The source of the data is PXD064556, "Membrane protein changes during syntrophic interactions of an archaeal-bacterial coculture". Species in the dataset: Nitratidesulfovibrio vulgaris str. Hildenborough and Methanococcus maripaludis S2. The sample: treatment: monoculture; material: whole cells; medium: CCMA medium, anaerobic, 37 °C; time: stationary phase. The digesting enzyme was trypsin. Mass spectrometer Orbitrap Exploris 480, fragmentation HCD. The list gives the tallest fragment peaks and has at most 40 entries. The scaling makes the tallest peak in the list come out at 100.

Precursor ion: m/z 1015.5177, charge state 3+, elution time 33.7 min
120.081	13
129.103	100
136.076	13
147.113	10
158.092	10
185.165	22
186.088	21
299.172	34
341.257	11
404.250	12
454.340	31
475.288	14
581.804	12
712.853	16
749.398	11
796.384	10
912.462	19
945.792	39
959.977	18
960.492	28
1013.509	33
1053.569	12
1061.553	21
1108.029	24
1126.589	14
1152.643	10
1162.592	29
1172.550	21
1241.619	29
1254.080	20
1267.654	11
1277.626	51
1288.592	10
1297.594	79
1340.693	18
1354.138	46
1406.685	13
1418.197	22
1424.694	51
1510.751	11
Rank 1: NAIVNKDDFSKTEEIVDITYNGNFVAK [0.90]
Mods: none; Theoretical neutral mass: 3043.5138 Da; Error: +5.7 ppm; Explained intensity: 36%; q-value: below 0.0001; Protein: Methyltransferase related protein (MMP1307, Q6LXP2); Species: Methanococcus maripaludis
Ion assignments:
120.081	13 immonium F
129.103	100 y1-H2O
136.076	13 immonium Y
147.113	10 y1
158.092	10 a2
185.165	22 ?
186.088	21 b2
299.172	34 b3
341.257	11 ?
404.250	12 ?
454.340	31 ?
475.288	14 ?
581.804	12 ?
712.853	16 ?
749.398	11 y7
796.384	10 b14(2+)
912.462	19 y8
945.792	39 ?
959.977	18 b17(2+)
960.492	28 ?
1013.509	33 y9
1053.569	12 ?
1061.553	21 ?
1108.029	24 ?
1126.589	14 y10
1152.643	10 ?
1162.592	29 ?
1172.550	21 ?
1241.619	29 y11
1254.080	20 ?
1267.654	11 ?
1277.626	51 ?
1288.592	10 ?
1297.594	79 ?
1340.693	18 y12
1354.138	46 ?
1406.685	13 ?
1418.197	22 ?
1424.694	51 ?
1510.751	11 ?
Likely also present: LVKISYEGYVDENLFDTTNEELAKEK (3+), giving b3 341.257, y3 404.250, b4 454.340, y4 475.288, b9 1053.569, y9 1061.553, y10 1162.592, b11 1267.654, y11 1277.626, y12 1424.694, b13 1510.751